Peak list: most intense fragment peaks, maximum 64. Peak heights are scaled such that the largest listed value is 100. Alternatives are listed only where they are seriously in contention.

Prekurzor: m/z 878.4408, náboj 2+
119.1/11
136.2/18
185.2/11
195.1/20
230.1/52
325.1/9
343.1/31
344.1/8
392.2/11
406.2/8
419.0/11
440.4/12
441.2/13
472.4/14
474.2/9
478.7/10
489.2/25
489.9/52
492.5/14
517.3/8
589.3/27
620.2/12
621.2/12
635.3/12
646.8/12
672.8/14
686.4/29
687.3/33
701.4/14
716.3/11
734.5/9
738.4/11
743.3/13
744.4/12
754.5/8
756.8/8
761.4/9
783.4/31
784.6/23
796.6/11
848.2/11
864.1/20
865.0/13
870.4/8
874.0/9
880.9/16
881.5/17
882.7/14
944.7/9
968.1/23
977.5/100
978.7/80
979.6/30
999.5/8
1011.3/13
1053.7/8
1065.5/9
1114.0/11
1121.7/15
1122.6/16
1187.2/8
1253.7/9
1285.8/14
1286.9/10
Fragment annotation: {"y4": 492.5, "y5 +P": 589.3, "y6 +P": 686.4, "y7 +P": 783.4, "y9 +PP": 977.5, "y11 +GS": 1121.7, "b2 +TQ": 230.1, "b3 +L": 343.1, "b4 +E": 472.4, "b5 +Y": 635.3, "b3-H2O": 325.1, "b7-H2O": 761.4, "imm. Y": 136.2}
Sequences that fit: {"TQLEYGSPPPPPPGRY": "99%"}
Modifications: none | Elemental formula: C81H118N20O24 | Monoisotopic mass: 1754.8628 Da | Precursor mass error: +2.4 ppm | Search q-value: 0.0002 | From protein: Uncharacterized protein (TK0001_2836, A0A2N9AQ33) | Protein positions: 47-62 | Precursor neutral mass: 1754.867 Da

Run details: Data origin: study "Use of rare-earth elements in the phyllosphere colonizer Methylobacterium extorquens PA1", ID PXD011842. The sample material stems from Methylorubrum extorquens PA1. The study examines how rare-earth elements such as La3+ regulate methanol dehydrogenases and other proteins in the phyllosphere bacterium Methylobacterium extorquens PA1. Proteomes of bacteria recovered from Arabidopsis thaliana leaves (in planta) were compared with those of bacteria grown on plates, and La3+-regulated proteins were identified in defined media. Experimental condition: strain: PA1; material: bacterial cells; setting: in planta (Arabidopsis thaliana phyllosphere). enzyme=trypsin. Instrument: Orbitrap Fusion, HCD. Fragment tolerance: 0.5 m/z.